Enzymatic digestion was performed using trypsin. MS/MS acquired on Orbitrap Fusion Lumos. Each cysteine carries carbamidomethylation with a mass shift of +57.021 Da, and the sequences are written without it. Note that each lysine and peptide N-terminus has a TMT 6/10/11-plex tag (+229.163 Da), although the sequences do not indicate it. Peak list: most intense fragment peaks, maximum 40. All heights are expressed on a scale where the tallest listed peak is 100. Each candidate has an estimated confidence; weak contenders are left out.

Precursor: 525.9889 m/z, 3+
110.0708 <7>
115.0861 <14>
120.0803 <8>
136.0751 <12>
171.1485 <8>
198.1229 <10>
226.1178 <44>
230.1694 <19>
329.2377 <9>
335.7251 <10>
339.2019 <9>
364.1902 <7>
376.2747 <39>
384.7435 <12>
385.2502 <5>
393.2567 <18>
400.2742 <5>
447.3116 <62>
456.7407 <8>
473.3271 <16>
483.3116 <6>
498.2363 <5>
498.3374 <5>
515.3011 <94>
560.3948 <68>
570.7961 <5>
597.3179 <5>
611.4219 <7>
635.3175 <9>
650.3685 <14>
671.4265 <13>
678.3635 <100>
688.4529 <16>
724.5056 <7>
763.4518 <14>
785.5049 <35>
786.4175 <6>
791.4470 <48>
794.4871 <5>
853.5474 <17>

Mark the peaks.
376.2747  y1
447.3116  y2
560.3948  y3
688.4529  y4
785.5049  y5
393.2567  y5^2
329.2377  b1
400.2742  b2
515.3011  b3
678.3635  b4
791.4470  b5
671.4265  y4-NH3
384.7435  y5-NH3^2
650.3685  a4
763.4518  a5
198.1229  internal PQ-CO
226.1178  internal PQ
339.2019  internal IPQ
136.0751  imm. Y
230.1694  tag ion

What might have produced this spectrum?
VADYIPQLAK (99%)

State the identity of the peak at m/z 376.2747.
The ion y1 accounts for m/z 376.2747: the last residue (K), charge 1+.

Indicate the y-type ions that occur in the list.
y1, y2, y3, y4 and y5.

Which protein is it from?
glutaminase (GLS, A0ABI7ZHV7), residues 249 to 258.